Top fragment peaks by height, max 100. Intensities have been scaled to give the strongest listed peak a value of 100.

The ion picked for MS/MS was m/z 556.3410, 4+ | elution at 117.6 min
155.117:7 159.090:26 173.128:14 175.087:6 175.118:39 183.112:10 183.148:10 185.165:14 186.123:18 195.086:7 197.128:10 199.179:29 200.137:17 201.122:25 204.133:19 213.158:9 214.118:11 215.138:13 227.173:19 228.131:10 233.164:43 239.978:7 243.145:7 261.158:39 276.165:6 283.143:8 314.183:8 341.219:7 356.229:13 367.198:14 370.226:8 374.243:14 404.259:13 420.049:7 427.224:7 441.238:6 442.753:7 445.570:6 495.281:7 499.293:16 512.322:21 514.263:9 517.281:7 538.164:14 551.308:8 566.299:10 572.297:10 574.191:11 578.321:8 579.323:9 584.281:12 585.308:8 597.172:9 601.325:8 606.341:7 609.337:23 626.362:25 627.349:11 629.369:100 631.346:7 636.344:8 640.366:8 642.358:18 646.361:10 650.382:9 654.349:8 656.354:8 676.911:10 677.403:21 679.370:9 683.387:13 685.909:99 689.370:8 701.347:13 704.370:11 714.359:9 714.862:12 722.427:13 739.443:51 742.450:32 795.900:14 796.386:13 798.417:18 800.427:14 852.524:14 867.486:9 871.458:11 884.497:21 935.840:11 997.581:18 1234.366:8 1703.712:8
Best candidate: AKVNVNLLIFLLNKKFYGK
ID confidence: confident
Next best: n/a
Monoisotopic mass: 2221.3351 Da
Precursor mass error: -0.1 ppm
Share of listed intensity explained: 55%
Bonds covered: 12 of 18
Protein: Ras GTPase-activating-like protein IQGAP1 (Iqgap1, Q9JKF1)
Residues: 1639-1657
Measured neutral mass: 2221.335 Da
Order not shown by the fragments: A1-K2, V3-V5, F10-L11, N13-K14, G18-K19
What each peak is: b2-NH3+ 183.112; y2-H2O+ 186.123; internal-LL-CO 199.179; b2+ 200.137; y2+ 204.133; internal-VN 214.118; internal-LL 227.173; internal-NL 228.131; internal-IF-CO 233.164; internal-NK 243.145; internal-IF 261.158; internal-NLL 341.219; internal-LNK 356.229; y3+ 367.198; b7++ 370.226; internal-LIF 374.243; y7++ 442.753; y8++ 499.293; b5+ 512.322; y4+ 514.263; b6-NH3+ 609.337; b6+ 626.362; y10++ 629.369; y5+ 642.358; y11-NH3++ 677.403; y11++ 685.909; b7-NH3+ 722.427; b7+ 739.443; y12++ 742.450; b8+ 852.524; y7+ 884.497; y8+ 997.581

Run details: The sample was sourced from Mus musculus. Recorded for this sample: strain: Neuro2a; material: cells; genotype: Pdzd8-V5-TurboID knock-in; treatment: biotin; dose: 50 µM; time: 30 min; medium: DMEM complete; extract: streptavidin-enriched biotinylated peptides. Protein digestion was performed with trypsin. Run on Q Exactive.